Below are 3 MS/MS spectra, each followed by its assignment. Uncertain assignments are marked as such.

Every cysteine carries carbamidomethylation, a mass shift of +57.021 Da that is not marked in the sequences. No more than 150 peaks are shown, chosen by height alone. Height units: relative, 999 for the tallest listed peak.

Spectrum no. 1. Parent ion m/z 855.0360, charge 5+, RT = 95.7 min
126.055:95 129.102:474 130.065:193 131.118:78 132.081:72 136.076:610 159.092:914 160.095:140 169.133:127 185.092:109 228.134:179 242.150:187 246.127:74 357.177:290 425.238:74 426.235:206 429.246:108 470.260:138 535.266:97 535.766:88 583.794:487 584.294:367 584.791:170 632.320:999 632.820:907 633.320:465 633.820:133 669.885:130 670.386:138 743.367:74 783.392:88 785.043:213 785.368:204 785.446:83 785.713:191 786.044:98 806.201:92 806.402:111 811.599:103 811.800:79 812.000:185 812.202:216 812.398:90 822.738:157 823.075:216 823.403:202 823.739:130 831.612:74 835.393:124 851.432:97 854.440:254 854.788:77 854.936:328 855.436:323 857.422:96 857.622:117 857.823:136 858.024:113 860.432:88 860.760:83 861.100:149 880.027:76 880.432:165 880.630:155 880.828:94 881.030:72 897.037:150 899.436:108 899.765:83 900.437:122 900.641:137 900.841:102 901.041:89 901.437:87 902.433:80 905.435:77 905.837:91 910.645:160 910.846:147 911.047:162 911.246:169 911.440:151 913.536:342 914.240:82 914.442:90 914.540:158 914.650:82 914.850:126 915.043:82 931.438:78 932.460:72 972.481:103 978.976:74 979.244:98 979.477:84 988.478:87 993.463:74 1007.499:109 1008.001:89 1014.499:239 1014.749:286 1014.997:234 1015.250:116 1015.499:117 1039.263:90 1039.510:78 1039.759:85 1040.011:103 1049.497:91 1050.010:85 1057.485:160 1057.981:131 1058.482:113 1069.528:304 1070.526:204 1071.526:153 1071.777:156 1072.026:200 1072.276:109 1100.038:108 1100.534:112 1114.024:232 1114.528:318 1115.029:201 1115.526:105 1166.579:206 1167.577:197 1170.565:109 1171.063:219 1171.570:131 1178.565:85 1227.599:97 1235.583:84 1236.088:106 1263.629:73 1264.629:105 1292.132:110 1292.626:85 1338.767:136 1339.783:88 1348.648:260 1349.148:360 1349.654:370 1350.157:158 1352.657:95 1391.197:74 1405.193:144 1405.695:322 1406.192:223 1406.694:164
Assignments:
y1-H2O	129.102
b2	228.134
b3	357.177
y4	429.246
b4	470.260
y11^2+	535.266
y11^2+ 13C	535.766
y12^2+	583.794
y12^2+ 13C	584.294
y12^2+ 13C2	584.791
y13^2+	632.320
y13^2+ 13C	632.820
y13^2+ 13C2	633.320
y13^2+ 13C3	633.820
y7	743.367
b23^3+	899.436
b23^3+ 13C	899.765
y10	972.481
y11	1069.528
y11 13C	1070.526
y11 13C2	1071.526
y12	1166.579
y12 13C	1167.577
y13	1263.629
y13 13C	1264.629
b23^2+	1348.648
b23^2+ 13C	1349.148
b23^2+ 13C2	1349.654
b23^2+ 13C3	1350.157
b24^2+	1405.193
b24^2+ 13C	1405.695
b24^2+ 13C2	1406.192
b24^2+ 13C3	1406.694
Leading candidate: LNELLETSNFQNRDLSDVHQDLNIPVPPPASAANEPNAK at M+3
Est. probability: 80%
Other candidates: none found

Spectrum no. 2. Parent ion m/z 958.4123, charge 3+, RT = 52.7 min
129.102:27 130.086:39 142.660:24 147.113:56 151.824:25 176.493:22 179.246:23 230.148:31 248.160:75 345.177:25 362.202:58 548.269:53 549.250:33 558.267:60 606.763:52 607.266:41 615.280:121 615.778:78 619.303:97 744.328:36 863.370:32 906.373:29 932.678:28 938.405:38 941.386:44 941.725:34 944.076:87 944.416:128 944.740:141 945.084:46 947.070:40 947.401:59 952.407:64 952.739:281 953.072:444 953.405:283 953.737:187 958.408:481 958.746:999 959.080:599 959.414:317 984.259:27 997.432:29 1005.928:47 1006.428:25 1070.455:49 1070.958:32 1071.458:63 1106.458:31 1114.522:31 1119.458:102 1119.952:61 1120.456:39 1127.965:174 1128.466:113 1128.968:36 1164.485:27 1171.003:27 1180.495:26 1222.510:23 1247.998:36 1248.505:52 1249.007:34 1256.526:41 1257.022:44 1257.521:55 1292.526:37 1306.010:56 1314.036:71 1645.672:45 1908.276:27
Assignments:
y1-H2O	129.102
y1-NH3	130.086
y1	147.113
y2-H2O	230.148
y2	248.160
y3-NH3	345.177
y3	362.202
y5	548.269
b9-NH3^2+	549.250
b10-NH3^2+	606.763
b10-NH3^2+ 13C	607.266
b10^2+	615.280
b10^2+ 13C	615.778
y6	619.303
b6	744.328
y8	863.370
parent-H2O^3+	952.407
parent-NH3^3+	952.739
parent-NH3^3+ 13C	953.072
parent-NH3^3+ 13C2	953.405
parent-NH3^3+ 13C3	953.737
parent^3+	958.408
parent^3+ 13C	958.746
parent^3+ 13C2	959.080
parent^3+ 13C3	959.414
b17-NH3^2+	997.432
b17^2+	1005.928
b17^2+ 13C	1006.428
b18^2+	1070.455
b18^2+ 13C	1070.958
b18^2+ 13C2	1071.458
b9	1114.522
b19-NH3^2+	1119.458
b19-NH3^2+ 13C	1119.952
b19-NH3^2+ 13C2	1120.456
b19^2+	1127.965
b19^2+ 13C	1128.466
b19^2+ 13C2	1128.968
b22-NH3^2+	1247.998
b22-NH3^2+ 13C	1248.505
b22-NH3^2+ 13C2	1249.007
b22^2+	1256.526
b22^2+ 13C	1257.022
b22^2+ 13C2	1257.521
y23-NH3^2+	1314.036
Leading candidate: [+43.0058]-VSENRDRVDDYCGSNSLEDAGENTK
Est. probability: 35%
Other candidates: none found

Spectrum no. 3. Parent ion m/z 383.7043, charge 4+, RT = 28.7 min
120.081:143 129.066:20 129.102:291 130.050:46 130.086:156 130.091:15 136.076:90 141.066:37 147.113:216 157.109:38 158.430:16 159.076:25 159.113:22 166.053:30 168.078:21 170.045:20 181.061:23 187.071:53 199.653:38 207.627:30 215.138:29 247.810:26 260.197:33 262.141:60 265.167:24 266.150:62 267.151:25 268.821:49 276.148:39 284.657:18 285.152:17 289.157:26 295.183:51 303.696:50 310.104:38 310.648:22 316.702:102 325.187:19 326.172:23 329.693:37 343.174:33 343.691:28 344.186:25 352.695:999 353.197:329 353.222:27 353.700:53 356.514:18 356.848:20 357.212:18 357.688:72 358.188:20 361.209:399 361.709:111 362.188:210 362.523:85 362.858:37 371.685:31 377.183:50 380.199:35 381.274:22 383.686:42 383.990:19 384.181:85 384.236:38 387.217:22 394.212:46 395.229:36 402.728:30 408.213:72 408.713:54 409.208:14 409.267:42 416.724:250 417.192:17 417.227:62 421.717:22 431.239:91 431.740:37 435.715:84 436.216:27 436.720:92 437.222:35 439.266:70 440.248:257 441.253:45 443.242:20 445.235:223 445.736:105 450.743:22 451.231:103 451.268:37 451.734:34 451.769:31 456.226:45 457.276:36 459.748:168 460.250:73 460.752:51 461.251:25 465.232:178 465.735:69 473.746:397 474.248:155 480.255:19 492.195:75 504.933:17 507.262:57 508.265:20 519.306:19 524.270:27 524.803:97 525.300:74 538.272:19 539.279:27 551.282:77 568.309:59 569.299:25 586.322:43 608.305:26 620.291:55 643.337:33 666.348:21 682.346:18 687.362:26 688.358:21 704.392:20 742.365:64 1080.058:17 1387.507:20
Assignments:
y1-H2O	129.102
y1-NH3	130.086
Y immonium	136.076
y1	147.113
b2^2+	157.109
GE-CO internal	159.076
GE internal	187.071
y2	260.197
y5-H2O^2+	284.657
y5-NH3^2+	285.152
b4^2+	295.183
b5-H2O^2+	343.691
b5-NH3^2+	344.186
b5^2+	352.695
b5^2+ 13C	353.197
b5^2+ 13C2	353.700
b6-NH3^2+	408.213
b6-NH3^2+ 13C	408.713
b3-NH3	409.267
b6^2+	416.724
b6^2+ 13C	417.227
b7-NH3^2+	436.720
b7-NH3^2+ 13C	437.222
y4-H2O	439.266
y4-NH3	440.248
y4-NH3 13C	441.253
b7^2+	445.235
b7^2+ 13C	445.736
y4	457.276
b8-NH3^2+	465.232
b8-NH3^2+ 13C	465.735
b8^2+	473.746
b8^2+ 13C	474.248
b9^2+	538.272
y5-H2O	568.309
y5-NH3	569.299
y5	586.322
y6	643.337
y7-H2O	682.346
b5-NH3	687.362
b5	704.392
Leading candidate: RRIYDQGGEQS[-18.0106]LK
Est. probability: 90%
Other candidates: none found
Bond coverage: 9 of 12
Protein: DnaJ homolog subfamily A member 1 (LOC113500490, A0A7E5W8U8)
Taxon: Trichoplusia ni

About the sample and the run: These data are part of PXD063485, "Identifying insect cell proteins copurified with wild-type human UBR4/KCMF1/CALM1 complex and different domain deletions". This one is from Trichoplusia ni. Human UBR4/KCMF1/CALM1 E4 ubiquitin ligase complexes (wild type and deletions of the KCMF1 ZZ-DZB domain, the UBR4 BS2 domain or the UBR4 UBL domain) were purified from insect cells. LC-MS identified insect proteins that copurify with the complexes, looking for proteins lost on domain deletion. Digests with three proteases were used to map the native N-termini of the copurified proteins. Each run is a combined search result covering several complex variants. The sample: strain: High Five cells; material: purified recombinant human UBR4/KCMF1/CALM1 complex with copurified insect proteins; extract: HisTrap affinity and size-exclusion purification. Proteins were subjected to digestion with trypsin. For these measurements the instrument was Orbitrap Exploris 480 and fragmentation was done by HCD.